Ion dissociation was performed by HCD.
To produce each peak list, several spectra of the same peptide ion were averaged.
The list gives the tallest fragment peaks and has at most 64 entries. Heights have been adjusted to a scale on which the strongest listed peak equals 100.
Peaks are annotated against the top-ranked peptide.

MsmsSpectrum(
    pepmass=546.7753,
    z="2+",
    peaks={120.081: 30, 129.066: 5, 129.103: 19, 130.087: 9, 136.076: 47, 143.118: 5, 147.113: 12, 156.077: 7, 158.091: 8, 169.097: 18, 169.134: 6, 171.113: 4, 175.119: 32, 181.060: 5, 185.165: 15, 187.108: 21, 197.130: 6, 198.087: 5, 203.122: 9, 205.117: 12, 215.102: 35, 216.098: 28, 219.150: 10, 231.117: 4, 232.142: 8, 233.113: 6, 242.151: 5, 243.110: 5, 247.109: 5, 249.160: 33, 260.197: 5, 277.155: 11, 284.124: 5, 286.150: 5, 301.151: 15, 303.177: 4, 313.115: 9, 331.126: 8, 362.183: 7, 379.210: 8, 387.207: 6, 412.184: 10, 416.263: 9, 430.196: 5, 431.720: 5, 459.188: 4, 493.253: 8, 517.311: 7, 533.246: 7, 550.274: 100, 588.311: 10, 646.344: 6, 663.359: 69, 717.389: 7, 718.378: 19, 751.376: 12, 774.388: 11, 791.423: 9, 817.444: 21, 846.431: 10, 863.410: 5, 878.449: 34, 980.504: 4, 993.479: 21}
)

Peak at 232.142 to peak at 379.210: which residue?
The distance between the peaks is 147.068, which fits the residue mass of phenylalanine (F), 147.068.

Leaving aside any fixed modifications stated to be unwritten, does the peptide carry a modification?
The answer is no.

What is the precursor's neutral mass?
Neutral mass = 2 × (m/z − 1.00728) = 1091.536 Da.

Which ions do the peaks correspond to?
imm(F) = 120.081, internal-IG-CO = 143.118, y1-NH3 = 158.091, internal-IG = 171.113, y1 = 175.119, a2 = 187.108, internal-SQ-H2O = 198.087, b2 = 215.102, internal-SQ = 216.098, y2 = 232.142, internal-QI = 242.151, b3-H2O = 284.124, internal-DSQ-H2O = 313.115, internal-DSQ = 331.126, y3-NH3 = 362.183, y3 = 379.210, b4-H2O = 412.184, b4 = 430.196, y4 = 493.253, y5-NH3 = 533.246, y5 = 550.274, y6 = 663.359, y7-NH3 = 774.388, y7 = 791.423, y8 = 878.449, y9 = 993.479

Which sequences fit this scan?
VDSQIGNFGR (0.99)